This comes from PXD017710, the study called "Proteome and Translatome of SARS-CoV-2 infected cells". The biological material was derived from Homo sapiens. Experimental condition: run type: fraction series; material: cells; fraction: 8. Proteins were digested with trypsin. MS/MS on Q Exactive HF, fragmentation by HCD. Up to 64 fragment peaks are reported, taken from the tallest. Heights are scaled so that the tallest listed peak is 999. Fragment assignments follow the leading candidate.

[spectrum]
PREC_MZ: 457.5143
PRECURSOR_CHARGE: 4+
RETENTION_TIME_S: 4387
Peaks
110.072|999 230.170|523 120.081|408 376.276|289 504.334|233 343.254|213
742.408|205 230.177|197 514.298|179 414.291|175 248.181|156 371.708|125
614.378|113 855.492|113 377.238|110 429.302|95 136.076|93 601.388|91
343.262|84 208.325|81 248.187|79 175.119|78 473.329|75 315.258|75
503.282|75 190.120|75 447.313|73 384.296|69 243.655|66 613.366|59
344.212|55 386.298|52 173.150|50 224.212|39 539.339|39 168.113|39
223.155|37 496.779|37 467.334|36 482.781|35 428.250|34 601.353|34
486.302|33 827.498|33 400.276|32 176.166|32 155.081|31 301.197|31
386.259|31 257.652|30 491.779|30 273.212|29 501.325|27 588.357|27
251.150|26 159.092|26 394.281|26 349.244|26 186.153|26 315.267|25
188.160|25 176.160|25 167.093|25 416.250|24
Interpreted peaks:
- 376.28: y1
- 447.31: y2
- 504.33: y3
- 601.39: y4
- 301.20: y4^2
- 377.24: b1
- 514.30: b2
- 257.65: b2^2
- 613.37: b3
- 742.41: b4
- 371.71: b4^2
- 855.49: b5
- 428.25: b5^2
- 496.78: b6^2
- 429.30: y2-H2O
- 349.24: a1
- 486.30: a2
- 827.50: a5
- 155.08: PG internal
- 223.16: LH-CO internal
- 251.15: LH internal
- 110.07: imm H
- 120.08: imm F
- 230.17: tag ion
Likeliest peptide: [TMT6plex]-FHVELHFSPGAK[TMT6plex] [confident, 99%]
PTMs: a TMT 6/10/11-plex tag on the N-terminus and a TMT 6/10/11-plex tag on K12; Intensity explained: 61%; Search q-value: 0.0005; Measured neutral mass: 1826.028 Da